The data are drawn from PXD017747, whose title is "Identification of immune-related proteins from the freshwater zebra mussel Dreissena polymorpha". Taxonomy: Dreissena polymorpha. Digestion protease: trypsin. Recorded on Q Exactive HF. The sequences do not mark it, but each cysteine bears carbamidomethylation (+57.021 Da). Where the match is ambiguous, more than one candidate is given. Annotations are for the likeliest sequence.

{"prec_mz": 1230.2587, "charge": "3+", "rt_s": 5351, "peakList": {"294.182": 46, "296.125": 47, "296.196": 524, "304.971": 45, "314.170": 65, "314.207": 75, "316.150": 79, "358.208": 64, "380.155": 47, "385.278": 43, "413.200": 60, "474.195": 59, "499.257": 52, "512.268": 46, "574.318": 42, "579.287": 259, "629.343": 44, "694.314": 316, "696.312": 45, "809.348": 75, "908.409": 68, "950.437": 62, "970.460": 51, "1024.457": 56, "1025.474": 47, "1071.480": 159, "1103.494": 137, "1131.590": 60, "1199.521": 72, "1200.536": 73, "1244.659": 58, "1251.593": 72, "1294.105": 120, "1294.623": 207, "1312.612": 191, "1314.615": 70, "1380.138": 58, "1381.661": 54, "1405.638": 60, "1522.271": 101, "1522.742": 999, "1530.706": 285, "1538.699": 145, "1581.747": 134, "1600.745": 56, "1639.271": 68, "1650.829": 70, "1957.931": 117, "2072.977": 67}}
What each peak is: y_4+ = 579.29, y_5+ = 694.31, y_6+ = 809.35, y_7+ = 908.41, y_8+ = 1071.48, y_9+ = 1199.52, y_10+ = 1312.61, y_12+ = 1522.74, y_13+ = 1650.83, y_15+ = 1957.93, y_16+ = 2072.98, y_21++ = 1294.11, y_23++ = 1380.14, y_26++ = 1530.71, b_3+ = 314.21, b_6+ = 629.34, y_10-H2O+ = 1294.62, y_15-H2O++ = 970.46, b_3-H2O+ = 296.20, internal VVD = 314.17, internal VDT = 316.15, internal VDTP = 413.20, internal PGFGD = 474.20
Proposed peptides:
* LTVVDTPGFGDSLNSIDCFKPILQYVDDQFER, probability 0.90
Molecular formula: C165H250N40O54S
Monoisotopic mass: 3687.7767 Da
Share of listed intensity explained: 70%
Bonds covered: 15 of 31
Source protein: Septin (DPMN_013762, A0A9D4N610)
Position in protein: 152-183
Precursor neutral mass: 3687.754 Da
Order not shown by the fragments: L1-V3, V4-T6, P7-F9, G10-D11, S12-I16, C18-F19, P21-I22, Q29-R32